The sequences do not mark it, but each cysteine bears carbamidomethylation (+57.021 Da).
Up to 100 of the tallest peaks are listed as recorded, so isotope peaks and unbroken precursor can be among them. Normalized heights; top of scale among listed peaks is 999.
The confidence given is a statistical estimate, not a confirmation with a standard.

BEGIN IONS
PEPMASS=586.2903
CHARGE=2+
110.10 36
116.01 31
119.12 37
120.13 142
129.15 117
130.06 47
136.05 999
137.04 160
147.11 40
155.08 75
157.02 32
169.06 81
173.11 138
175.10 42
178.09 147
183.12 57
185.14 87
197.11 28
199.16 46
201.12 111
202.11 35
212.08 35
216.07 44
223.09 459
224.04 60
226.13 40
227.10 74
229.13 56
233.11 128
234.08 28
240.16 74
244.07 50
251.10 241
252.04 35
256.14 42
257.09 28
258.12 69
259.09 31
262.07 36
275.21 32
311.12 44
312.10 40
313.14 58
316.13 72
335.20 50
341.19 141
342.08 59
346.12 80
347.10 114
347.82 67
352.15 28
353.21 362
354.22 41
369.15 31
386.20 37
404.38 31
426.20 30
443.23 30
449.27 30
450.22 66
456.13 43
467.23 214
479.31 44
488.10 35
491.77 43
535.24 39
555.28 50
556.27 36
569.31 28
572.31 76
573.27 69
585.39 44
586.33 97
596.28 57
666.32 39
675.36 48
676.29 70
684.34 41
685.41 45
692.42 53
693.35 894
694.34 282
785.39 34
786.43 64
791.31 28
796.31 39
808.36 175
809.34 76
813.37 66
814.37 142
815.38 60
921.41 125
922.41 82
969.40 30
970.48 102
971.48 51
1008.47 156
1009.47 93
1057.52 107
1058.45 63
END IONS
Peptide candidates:
1) YSLDPENPTK(+8.01)	very high
Theoretical neutral mass: 1170.5648 Da
Matched intensity: 43%
Order not fixed by the main ion series: none
Marked peaks:
- 155.08: y1
- 223.09: a2
- 233.11: b2-H2O
- 251.10: b2
- 256.14: y2
- 335.20: y3-H2O
- 346.12: b3-H2O
- 347.10: y6²⁺ or b3-NH3
- 353.21: y3
- 354.22: y3 isotope
- 449.27: y4-H2O
- 450.22: y4-NH3
- 467.23: y4
- 479.31: b4
- 596.28: y5
- 675.36: y6-H2O
- 676.29: y6-NH3
- 693.35: y6
- 694.34: y6 isotope
- 808.36: y7
- 809.34: y7 isotope
- 921.41: y8
- 922.41: y8 isotope
- 1008.47: y9
- 1009.47: y9 isotope

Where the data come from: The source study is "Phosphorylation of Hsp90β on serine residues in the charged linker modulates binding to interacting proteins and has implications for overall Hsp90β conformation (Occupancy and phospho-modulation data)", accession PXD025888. The specimen is from Homo sapiens. For these measurements the instrument was Orbitrap Fusion. Fragment m/z values are accurate only to about 0.5.